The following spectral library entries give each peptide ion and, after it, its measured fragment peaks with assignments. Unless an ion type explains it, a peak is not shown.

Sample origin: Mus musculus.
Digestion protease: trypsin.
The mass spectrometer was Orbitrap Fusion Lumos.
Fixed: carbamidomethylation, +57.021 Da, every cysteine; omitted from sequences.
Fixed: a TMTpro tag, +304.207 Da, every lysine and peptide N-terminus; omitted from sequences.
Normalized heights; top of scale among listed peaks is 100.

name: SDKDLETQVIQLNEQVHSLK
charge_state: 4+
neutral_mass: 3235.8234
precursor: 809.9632
      mass  intensity Annotation
--------------------------------
   110.071         25      Imm-H
   228.134          8 internal QV
   242.150          9 internal IQ
   305.214         21 intact tag
   394.751         10    y(4)^2+
   451.319         63       y(1)
   527.804         25    b(4)^2+
   564.403         28       y(2)
   651.435         37       y(3)
   788.494         38       y(4)
   933.525         21   b(11)^2+
  1296.727         37       b(6)
  1397.775         14       b(7)
  1497.838         18       a(8)
  1507.823         15   b(8)-H2O
  1525.834        100       b(8)
  1624.902         65       b(9)
Certainty: 99%

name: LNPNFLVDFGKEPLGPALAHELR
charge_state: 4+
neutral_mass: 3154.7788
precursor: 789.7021
      mass  intensity Annotation
--------------------------------
   110.071         16      Imm-H
   120.080         61      Imm-F
   175.119         18       y(1)
   212.103         22 internal NP
   305.214         34 intact tag
   418.298         37       b(1)
   532.341        100       b(2)
   562.351         12 internal KE
   625.341         13       y(5)
   743.436         59       b(4)
   906.515         30       y(8)
   963.536         42       y(9)
  1003.590         13       b(6)
  1173.672         63      y(11)
  1792.041         12      y(14)
  1939.108         18      y(15)
  2054.135         17      y(16)
  2153.203         14      y(17)
Certainty: 99%